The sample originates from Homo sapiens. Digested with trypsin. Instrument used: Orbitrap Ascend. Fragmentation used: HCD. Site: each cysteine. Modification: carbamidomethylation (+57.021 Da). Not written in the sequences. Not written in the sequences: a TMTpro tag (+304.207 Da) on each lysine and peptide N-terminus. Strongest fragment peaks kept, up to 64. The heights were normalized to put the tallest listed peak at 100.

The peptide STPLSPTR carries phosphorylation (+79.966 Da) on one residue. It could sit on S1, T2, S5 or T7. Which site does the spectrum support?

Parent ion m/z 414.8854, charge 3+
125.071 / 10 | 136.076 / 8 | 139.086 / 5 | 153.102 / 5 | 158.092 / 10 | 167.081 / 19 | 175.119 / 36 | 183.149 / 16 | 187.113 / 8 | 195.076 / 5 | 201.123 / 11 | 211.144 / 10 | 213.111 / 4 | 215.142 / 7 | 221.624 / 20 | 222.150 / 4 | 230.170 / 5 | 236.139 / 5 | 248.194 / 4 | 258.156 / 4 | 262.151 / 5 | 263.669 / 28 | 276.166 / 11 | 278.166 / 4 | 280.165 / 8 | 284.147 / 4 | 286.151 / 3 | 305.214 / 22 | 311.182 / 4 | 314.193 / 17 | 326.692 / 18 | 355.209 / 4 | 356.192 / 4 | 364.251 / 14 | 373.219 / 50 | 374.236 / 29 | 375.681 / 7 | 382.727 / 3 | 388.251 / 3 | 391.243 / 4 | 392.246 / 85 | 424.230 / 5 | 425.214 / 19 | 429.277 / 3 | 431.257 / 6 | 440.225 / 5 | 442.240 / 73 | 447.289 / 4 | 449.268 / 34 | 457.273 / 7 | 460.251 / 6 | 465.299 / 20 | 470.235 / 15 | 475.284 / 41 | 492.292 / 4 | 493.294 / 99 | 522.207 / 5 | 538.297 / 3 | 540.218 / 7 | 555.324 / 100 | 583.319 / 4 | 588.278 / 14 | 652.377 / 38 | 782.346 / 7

Judged by y3^2+ at 187.113, y2 at 276.166 and y3 at 373.219, the fit is to S5 and not to T7. Compatible with y6^2+ at 375.681, b2 at 493.294 and y4 at 540.218: S5. Not compatible: T2. y6^2+ at 375.681, b1 at 392.246 and b2 at 493.294 can be matched with the modification on S5, but not with it on S1. The site of modification is S5; the peptide is STPLS(ph)PTR.

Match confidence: 99%
Explained peaks:
m/z 158.092: y1-17
m/z 175.119: y1
m/z 183.149: internal-PL-28
m/z 187.113: y3^2+
m/z 211.144: internal-PL
m/z 221.624: y4-98^2+
m/z 258.156: y2-18
m/z 276.166: y2
m/z 278.166: y5-98^2+
m/z 305.214: cleaved tag
m/z 326.692: y6-98^2+
m/z 355.209: y3-18
m/z 356.192: y3-17
m/z 364.251: a1
m/z 373.219: y3
m/z 375.681: y6^2+
m/z 392.246: b1
m/z 442.240: y4-98
m/z 465.299: a2
m/z 475.284: b2-18
m/z 493.294: b2
m/z 522.207: y4-18
m/z 540.218: y4
m/z 555.324: y5-98
m/z 652.377: y6-98